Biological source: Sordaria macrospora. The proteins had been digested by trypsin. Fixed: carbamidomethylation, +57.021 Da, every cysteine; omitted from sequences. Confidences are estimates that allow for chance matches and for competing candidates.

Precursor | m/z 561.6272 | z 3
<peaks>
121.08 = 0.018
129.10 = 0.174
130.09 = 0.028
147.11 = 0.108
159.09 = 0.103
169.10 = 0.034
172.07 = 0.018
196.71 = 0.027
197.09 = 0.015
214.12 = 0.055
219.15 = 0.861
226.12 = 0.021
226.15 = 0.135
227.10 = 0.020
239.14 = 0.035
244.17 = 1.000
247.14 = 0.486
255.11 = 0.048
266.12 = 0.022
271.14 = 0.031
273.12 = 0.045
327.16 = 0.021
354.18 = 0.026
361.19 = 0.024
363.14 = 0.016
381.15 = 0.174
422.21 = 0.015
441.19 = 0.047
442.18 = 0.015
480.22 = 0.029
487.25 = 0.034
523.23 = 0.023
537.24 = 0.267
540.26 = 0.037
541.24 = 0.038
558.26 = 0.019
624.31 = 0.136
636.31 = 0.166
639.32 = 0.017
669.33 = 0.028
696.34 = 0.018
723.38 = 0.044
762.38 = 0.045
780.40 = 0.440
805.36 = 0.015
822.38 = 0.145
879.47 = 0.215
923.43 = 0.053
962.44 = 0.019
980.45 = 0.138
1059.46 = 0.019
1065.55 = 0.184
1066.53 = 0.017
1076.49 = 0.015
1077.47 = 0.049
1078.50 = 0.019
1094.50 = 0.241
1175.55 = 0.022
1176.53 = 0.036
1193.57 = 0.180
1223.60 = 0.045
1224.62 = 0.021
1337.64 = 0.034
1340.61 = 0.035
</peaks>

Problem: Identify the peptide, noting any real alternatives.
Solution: VFVNGTWVGVHQDPK
ID confidence: firm

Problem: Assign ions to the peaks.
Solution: 129.10 -> y1-H2O, 130.09 -> y1-NH3, 147.11 -> y1, 159.09 -> imm W, 172.07 -> int. NG, 214.12 -> int. VN, 219.15 -> a2, 226.15 -> y2-H2O, 244.17 -> y2, 247.14 -> b2, 255.11 -> int. NGT-H2O, 266.12 -> int. HQ, 271.14 -> int. VNG, 273.12 -> int. NGT, 361.19 -> int. FVN, 381.15 -> int. HQD, 422.21 -> int. GVHQ, 480.22 -> int. VHQD, 487.25 -> y4, 624.31 -> y5, 669.33 -> y12²⁺, 723.38 -> y6, 762.38 -> y7-H2O, 780.40 -> y7, 879.47 -> y8, 1065.55 -> y9, 1223.60 -> y11, 1337.64 -> y12